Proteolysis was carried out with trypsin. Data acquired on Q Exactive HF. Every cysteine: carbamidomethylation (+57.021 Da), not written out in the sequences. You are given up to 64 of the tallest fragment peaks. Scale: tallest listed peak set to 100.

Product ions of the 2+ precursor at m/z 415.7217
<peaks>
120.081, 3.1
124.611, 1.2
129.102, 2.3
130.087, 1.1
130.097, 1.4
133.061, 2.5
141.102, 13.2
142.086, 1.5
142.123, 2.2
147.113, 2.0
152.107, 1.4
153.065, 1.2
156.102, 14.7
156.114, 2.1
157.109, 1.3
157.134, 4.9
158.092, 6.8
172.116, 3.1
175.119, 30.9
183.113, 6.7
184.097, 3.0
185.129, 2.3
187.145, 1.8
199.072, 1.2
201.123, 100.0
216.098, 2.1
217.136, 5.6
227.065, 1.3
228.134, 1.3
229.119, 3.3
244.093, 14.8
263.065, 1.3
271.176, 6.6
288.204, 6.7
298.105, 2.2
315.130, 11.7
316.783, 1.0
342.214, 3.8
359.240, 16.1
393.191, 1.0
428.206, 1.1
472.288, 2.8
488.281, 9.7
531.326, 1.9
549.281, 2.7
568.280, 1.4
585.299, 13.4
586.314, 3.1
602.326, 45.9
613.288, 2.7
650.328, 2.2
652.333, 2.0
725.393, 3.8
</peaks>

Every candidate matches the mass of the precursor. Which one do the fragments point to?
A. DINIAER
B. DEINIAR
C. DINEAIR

Final answer: C, DINEAIR.

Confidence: confident
Marked peaks: 201.123 is a2; 602.326 is y5; 175.119 is y1; 359.240 is y3; 244.093 is internal NE; 585.299 is y5-NH3; 315.130 is internal NEA; 488.281 is y4; 158.092 is y1-NH3; 288.204 is y2; 271.176 is y2-NH3; 157.134 is internal AI-CO; 342.214 is y3-NH3; 229.119 is b2; 185.129 is internal AI; 216.098 is internal NE-CO; 228.134 is internal IN; 157.109 is y1-H2O